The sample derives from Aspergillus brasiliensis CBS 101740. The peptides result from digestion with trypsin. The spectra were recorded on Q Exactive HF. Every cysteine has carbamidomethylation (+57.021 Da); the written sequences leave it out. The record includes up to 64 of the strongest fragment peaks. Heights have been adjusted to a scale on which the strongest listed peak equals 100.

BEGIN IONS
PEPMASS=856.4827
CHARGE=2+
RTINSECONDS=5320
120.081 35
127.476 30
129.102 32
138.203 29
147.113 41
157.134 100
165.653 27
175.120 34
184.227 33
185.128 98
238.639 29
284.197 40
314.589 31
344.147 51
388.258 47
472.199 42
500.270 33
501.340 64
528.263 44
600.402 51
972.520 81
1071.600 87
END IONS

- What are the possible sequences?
  AIVDELVDDAAVLLQK
Probability: 90%

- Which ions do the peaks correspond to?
  129.102 = y1-H2O; 147.113 = y1; 157.134 = a2; 185.128 = b2; 284.197 = b3; 388.258 = y3; 500.270 = a5; 501.340 = y4; 528.263 = b5; 600.402 = y5; 972.520 = y9; 1071.600 = y10

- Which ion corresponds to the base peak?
  m/z 157.134 is a2: the first 2 residues (AI), charge 1+, minus CO.

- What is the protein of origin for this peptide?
  Uncharacterized protein (ASPBRDRAFT_43196, A0A1L9UJI3), residues 332 to 347.

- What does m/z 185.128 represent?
  The ion observed at m/z 185.128 is b2. It represents the first 2 residues (AI), charge 1+.